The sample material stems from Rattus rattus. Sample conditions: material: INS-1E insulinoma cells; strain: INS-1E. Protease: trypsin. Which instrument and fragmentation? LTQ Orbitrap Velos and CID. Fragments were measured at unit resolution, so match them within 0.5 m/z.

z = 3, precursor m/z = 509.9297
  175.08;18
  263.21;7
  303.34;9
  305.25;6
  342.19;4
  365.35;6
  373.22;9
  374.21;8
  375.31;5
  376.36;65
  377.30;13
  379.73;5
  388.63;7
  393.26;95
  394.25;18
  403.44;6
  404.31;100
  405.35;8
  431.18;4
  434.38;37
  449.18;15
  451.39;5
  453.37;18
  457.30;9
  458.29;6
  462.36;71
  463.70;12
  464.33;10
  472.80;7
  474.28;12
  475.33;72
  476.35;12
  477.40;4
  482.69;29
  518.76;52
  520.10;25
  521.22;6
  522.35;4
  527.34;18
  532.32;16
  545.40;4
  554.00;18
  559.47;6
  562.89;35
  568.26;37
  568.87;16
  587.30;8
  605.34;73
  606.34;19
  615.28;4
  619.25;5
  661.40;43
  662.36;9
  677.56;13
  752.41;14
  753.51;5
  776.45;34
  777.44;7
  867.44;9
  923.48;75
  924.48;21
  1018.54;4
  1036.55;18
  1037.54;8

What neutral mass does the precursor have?
Evaluating 3 × (m/z − 1.00728) gives 1526.767 Da.

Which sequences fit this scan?
[iTRAQ8plex]-VAGEDM[Oxidation]LVW[Dioxidation]R, 90%

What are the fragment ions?
y1+: 175.08
y2+: 393.26
y4+: 605.34
y4++: 303.34
y5+: 752.41
y6+: 867.44
y6++: 434.38
y8++: 527.34
y9++: 562.89
b1+: 404.31
b2+: 475.33
b3+: 532.32
b4+: 661.40
b5+: 776.45
b5++: 388.63
b6+: 923.48
b6++: 462.36
b7+: 1036.55
b7++: 518.76
b8++: 568.26
b9++: 677.56
y3-H2O+: 474.28
y4-H2O+: 587.30
y9-H2O++: 554.00
b2-H2O+: 457.30
b5-H2O++: 379.73
b6-H2O++: 453.37
b7-H2O+: 1018.54
b8-H2O++: 559.47
a1+: 376.36
y2+ 13C: 394.25
b1+ 13C: 405.35
b2+ 13C: 476.35
y4+ 13C: 606.34
b4+ 13C: 662.36
y5+ 13C: 753.51
b5+ 13C: 777.44
b6+ 13C: 924.48
b7+ 13C: 1037.54

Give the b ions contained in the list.
b1, b2, b3, b4, b5, b6, b7, b8 and b9.